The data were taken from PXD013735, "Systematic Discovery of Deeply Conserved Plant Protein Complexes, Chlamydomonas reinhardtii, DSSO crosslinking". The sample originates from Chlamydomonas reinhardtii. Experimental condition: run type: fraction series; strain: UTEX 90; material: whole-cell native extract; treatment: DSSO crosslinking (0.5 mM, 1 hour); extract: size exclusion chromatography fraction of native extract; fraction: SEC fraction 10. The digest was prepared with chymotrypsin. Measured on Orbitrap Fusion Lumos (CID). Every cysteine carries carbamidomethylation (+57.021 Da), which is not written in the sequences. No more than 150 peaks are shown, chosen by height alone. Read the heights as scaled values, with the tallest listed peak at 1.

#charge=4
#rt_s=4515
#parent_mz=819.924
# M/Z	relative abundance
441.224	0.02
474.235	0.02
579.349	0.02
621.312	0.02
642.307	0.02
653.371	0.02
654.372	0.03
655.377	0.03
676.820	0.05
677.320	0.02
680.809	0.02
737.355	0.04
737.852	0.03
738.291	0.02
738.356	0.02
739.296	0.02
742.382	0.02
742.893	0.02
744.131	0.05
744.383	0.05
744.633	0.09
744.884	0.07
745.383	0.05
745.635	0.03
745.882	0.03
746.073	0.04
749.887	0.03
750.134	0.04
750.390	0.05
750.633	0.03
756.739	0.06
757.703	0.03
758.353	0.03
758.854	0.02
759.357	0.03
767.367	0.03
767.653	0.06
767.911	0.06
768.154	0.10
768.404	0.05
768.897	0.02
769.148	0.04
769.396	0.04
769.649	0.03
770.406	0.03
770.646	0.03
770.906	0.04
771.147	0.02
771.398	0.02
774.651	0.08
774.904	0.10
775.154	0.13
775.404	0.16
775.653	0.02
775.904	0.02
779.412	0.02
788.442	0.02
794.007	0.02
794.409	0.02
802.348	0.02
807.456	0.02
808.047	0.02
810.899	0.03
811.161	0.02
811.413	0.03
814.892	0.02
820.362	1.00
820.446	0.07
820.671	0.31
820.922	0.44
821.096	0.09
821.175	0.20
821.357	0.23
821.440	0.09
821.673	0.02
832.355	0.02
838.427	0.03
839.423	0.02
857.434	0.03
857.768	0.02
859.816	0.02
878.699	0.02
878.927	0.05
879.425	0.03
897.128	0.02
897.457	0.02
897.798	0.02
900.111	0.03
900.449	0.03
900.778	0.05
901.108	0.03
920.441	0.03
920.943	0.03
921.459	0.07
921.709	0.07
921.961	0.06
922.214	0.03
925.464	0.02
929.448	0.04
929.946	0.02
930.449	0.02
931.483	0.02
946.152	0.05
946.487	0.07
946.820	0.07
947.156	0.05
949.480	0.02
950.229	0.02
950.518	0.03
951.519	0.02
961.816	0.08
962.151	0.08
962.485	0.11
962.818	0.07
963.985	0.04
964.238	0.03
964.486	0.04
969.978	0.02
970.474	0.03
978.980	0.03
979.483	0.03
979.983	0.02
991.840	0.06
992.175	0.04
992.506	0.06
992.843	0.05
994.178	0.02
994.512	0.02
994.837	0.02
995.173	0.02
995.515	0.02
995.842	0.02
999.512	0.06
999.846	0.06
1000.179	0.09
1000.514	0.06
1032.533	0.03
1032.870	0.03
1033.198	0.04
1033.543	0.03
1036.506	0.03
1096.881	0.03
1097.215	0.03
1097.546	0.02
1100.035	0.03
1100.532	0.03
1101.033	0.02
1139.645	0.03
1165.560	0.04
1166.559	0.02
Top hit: GFVHFEDQAAADRAIQTVNQKEIEGKIVY [0.99]
Share of listed intensity explained: 31%
Cleavages seen: 16 of 28
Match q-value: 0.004
Source protein: Polyadenylate-binding protein (CHLRE_01g039300v5, A0A2K3E7A5)
Taxon: Chlamydomonas reinhardtii
Measured neutral mass: 3275.667 Da
Annotation: 441.224 is b4, 579.349 is y5, 744.131 is y26 4+, 744.383 is y26 4+ 13C, 744.633 is y26 4+ 13C2, 744.884 is y26 4+ 13C3, 758.353 is b14 2+, 758.854 is b14 2+ 13C, 759.357 is b14 2+ 13C2, 768.897 is y27 4+, 769.148 is y27 4+ 13C, 769.396 is y27 4+ 13C2, 769.649 is y27 4+ 13C3, 814.892 is b15 2+, 832.355 is b7, 878.927 is b16 2+, 879.425 is b16 2+ 13C, 897.128 is y24 3+, 897.457 is y24 3+ 13C, 897.798 is y24 3+ 13C2, 900.111 is b24 3+, 900.449 is b24 3+ 13C, 900.778 is b24 3+ 13C2, 901.108 is b24 3+ 13C3, 920.441 is b17-H2O 2+, 920.943 is b17-H2O 2+ 13C, 929.448 is b17 2+, 929.946 is b17 2+ 13C, 930.449 is b17 2+ 13C2, 946.152 is y25 3+, 946.487 is y25 3+ 13C, 946.820 is y25 3+ 13C2, 947.156 is y25 3+ 13C3, 950.518 is y8, 951.519 is y8 13C, 961.816 is b26 3+, 962.151 is b26 3+ 13C, 962.485 is b26 3+ 13C2, 962.818 is b26 3+ 13C3, 969.978 is b18-H2O 2+, 970.474 is b18-NH3 2+, 978.980 is b18 2+, 979.483 is b18 2+ 13C, 979.983 is b18 2+ 13C2, 991.840 is y26 3+, 992.175 is y26 3+ 13C, 992.506 is y26 3+ 13C2, 992.843 is y26 3+ 13C3, 999.512 is b27 3+, 999.846 is b27 3+ 13C, 1000.179 is b27 3+ 13C2, 1000.514 is b27 3+ 13C3, 1032.533 is b28 3+, 1032.870 is b28 3+ 13C, 1033.198 is b28 3+ 13C2, 1100.035 is b20 2+, 1100.532 is b20 2+ 13C, 1101.033 is b20 2+ 13C2